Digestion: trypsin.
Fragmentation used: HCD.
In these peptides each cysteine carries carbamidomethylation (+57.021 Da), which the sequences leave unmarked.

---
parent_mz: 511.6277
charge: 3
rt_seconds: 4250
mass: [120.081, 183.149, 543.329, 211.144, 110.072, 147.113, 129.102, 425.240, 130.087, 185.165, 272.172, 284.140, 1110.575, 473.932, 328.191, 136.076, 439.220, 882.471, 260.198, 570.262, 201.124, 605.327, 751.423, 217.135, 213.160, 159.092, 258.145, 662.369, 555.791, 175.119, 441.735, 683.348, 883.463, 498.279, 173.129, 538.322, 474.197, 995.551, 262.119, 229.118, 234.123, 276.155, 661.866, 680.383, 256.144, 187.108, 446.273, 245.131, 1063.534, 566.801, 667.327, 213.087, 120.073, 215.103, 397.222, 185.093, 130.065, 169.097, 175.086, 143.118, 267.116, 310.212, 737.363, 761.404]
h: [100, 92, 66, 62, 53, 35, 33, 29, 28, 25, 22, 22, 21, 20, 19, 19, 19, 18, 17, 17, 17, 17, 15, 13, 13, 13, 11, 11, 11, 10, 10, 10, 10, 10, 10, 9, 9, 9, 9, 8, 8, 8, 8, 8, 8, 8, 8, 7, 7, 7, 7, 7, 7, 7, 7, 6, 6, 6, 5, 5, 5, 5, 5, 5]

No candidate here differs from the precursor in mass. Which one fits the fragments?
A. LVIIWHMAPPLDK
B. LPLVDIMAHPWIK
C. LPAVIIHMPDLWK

Option B, LPLVDIMAHPWIK.

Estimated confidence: secure, 99%
Peak assignments: immonium H (110.07), y1-H2O (129.10), y1-NH3 (130.09), y1 (147.11), immonium W (159.09), a2 (183.15), internal LV-CO (185.17), internal VD-CO (187.11), internal DI-CO (201.12), b2 (211.14), internal LV (213.16), internal VD (215.10), internal IM-CO (217.14), internal DI (229.12), internal IM (245.13), internal PW-CO (256.14), y2 (260.20), y4(2+) (272.17), internal PW (284.14), internal PLV (310.21), internal PWI (397.22), internal PLVD (425.24), y7(2+) (441.74), y3 (446.27), y12(3+) (473.93), y8(2+) (498.28), b5 (538.32), y4 (543.33), y9(2+) (555.79), y10(2+) (605.33), y11(2+) (661.87), y11(2+) iso1 (662.37), y5 (680.38), y6 (751.42), y7 (882.47), y8 (995.55), y9 (1110.58)